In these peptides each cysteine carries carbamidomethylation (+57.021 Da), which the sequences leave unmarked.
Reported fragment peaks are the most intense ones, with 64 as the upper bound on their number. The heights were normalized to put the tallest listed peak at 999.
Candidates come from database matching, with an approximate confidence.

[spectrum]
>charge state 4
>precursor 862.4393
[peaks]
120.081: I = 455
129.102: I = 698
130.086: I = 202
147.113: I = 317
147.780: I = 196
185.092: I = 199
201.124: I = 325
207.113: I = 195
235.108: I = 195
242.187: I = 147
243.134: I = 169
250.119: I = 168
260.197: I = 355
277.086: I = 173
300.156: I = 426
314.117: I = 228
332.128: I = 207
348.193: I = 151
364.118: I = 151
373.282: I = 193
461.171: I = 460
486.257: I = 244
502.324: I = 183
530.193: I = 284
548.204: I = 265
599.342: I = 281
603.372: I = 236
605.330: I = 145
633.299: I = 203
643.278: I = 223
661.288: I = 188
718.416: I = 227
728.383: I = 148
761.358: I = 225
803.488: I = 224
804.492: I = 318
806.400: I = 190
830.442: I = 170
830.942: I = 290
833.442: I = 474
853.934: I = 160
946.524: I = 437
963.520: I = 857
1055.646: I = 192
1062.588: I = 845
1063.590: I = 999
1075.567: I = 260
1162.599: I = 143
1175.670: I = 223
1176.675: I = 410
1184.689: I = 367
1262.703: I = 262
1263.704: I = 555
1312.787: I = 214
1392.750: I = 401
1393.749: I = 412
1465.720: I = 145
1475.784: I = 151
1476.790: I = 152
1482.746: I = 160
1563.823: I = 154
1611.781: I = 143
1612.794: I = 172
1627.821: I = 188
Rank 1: SFIKELDIESTSNFLPSM[+15.9949]ESIVCSLTEILK
Confidence: confident, 99%
Mods: oxidation on M18
Molecular formula: C152H248N34O52S2
Calculated monoisotopic mass: 3445.7248 Da
Explained intensity: 65%
Backbone bonds with an ion: 19 of 29
Residues the ladder does not order: S1-F2, K4-E5, T11-F14, L15-E19, S24-L25
Annotated peaks: y9 M+1 1063.59, y8 963.52, y9 1062.59, y1-H2O 129.10, b7 833.44, int. PSM[+15.9949]E 461.17, immonium F 120.08, b8 946.52, y2 260.20, int. SI 201.12, y1 147.11, int. PSM[+15.9949]ES 548.20, y11 1262.70, b9 1075.57, int. KELD 486.26, y5 603.37, int. PSM[+15.9949]-H2O 314.12, b6 718.42, y7 803.49, y10 1175.67, int. PSM[+15.9949] 332.13, y1-NH3 130.09, int. PS 185.09, a2 207.11, b2 235.11, y3 373.28, b14 2+ 806.40, int. PSM[+15.9949]ESI 661.29, y4 502.32, int. M[+15.9949]E 277.09, b14 M+1 1612.79, int. EL 243.13, b15-H2O 2+ 853.93, int. SM[+15.9949]E 364.12, b3 348.19, y2-H2O 242.19, b5 605.33, b14 1611.78, b10 1162.60

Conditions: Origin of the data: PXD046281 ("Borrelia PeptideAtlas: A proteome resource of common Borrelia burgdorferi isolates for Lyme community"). The sample under study is from Borreliella burgdorferi. The sample: run type: fraction series; strain: B31-5A4; extract: total proteome, high pH reversed-phase fractionation; fraction: fraction 13.